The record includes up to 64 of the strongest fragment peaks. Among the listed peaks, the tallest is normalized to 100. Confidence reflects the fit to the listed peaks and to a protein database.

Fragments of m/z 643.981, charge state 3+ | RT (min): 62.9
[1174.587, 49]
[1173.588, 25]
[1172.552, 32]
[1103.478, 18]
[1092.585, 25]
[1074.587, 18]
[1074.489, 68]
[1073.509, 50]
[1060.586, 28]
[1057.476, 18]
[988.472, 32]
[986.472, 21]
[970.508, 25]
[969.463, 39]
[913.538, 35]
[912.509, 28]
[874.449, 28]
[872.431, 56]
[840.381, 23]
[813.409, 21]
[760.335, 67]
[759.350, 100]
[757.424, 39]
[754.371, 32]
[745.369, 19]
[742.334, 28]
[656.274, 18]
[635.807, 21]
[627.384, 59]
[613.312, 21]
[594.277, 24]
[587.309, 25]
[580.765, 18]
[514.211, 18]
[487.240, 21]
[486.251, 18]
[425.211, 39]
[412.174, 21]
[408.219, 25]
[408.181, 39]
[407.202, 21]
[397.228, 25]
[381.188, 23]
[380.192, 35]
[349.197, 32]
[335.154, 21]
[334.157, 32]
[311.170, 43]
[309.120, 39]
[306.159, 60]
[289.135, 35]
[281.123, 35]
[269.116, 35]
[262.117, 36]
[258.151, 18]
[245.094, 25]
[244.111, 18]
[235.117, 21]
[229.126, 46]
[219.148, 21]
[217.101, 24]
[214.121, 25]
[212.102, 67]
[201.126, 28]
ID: GGPNVWFVSNIDGTHMAK
Certainty: 0.99
Explained intensity: 33%
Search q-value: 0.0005
Precursor neutral mass: 1928.921 Da
Fragment assignments: 759.35 -> y7, 212.10 -> b3, 872.43 -> y8, 1073.51 -> y10, 311.17 -> int PNV, 408.18 -> b5-NH3, 309.12 -> b4-NH3, 425.21 -> b5, 969.46 -> y9-NH3, 1172.55 -> y11, 349.20 -> y3, 201.13 -> y2-NH3, 594.28 -> b6-NH3, 235.12 -> y4-NH3++, 407.20 -> b5-H2O, 986.47 -> y9, 486.25 -> y4

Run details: Taxonomy: Oncorhynchus mykiss. Sample details: material: posterior intestinal mucosa; treatment: Yersinia ruckeri biotype 1 (CSF007-82) bath exposure; time: 3 days post exposure; extract: FASP tryptic digest. Proteins were subjected to digestion with trypsin. The mass spectrometer used for acquisition was TripleTOF 5600.